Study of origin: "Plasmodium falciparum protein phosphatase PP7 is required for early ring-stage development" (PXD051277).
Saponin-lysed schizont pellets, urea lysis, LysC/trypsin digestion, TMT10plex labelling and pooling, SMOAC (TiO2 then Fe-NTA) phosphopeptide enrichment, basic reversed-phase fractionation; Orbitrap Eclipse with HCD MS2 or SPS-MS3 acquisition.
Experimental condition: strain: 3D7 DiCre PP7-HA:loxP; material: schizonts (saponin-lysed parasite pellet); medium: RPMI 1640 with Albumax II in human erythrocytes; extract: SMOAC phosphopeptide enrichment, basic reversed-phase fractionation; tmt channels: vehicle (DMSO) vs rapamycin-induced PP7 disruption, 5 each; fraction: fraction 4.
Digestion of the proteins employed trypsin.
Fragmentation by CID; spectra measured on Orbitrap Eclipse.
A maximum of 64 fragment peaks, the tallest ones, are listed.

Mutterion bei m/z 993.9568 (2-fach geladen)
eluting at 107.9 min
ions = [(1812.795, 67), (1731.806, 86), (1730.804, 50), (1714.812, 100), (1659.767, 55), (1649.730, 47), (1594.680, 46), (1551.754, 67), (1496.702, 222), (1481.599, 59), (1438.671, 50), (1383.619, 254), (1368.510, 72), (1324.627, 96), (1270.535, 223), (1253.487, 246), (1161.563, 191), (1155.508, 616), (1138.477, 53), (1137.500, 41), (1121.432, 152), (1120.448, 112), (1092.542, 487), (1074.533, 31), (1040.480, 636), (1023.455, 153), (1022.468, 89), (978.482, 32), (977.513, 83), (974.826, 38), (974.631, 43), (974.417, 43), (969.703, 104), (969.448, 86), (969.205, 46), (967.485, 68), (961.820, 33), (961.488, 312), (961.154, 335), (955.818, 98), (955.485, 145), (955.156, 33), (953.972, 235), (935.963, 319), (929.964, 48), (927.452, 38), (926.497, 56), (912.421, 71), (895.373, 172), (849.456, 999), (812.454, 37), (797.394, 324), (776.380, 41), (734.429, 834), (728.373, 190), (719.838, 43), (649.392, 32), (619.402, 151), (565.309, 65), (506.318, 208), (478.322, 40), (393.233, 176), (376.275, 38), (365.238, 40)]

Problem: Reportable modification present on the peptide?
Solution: Yes, it carries a TMT 6/10/11-plex tag on the N-terminus and phosphorylation on S8.

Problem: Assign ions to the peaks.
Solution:
a1	365.238
b1	393.233
a2	478.322
b2	506.318
y4	565.309
b3	619.402
y5	728.373
b4	734.429
y6-H3PO4	797.394
b5	849.456
y6	895.373
y7-H3PO4	912.421
b6	977.513
y8-H3PO4	1040.480
b7-H2O	1074.533
b7	1092.542
y8-H2O	1120.448
y8-NH3	1121.432
y9-H3PO4	1155.508
b8-H3PO4	1161.563
y9	1253.487
y10-H3PO4	1270.535
b9-H3PO4	1324.627
y10	1368.510
y11-H3PO4	1383.619
b10-H3PO4	1438.671
y11	1481.599
y12-H3PO4	1496.702
b11-H3PO4	1551.754
y12	1594.680
b11	1649.730
b12-H3PO4	1714.812
b12	1812.795

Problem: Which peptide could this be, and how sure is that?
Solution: [TMT6plex]-YIIDDQDS[Phospho]YNLYR (secure, 99%)

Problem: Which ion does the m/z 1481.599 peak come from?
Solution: The signal at m/z 1481.599 corresponds to y11, namely the last 11 residues (IDDQDSYNLYR), charge 1+.

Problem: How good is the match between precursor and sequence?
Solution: The calculated m/z is 993.9560, so the error is +0.8 ppm.

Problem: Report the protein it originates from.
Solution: Uncharacterized membrane protein (PF07_0086, Q8IBP1), residues 1242 to 1254.

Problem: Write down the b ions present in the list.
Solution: b1, b2, b3, b4, b5, b6, b7, b11 and b12.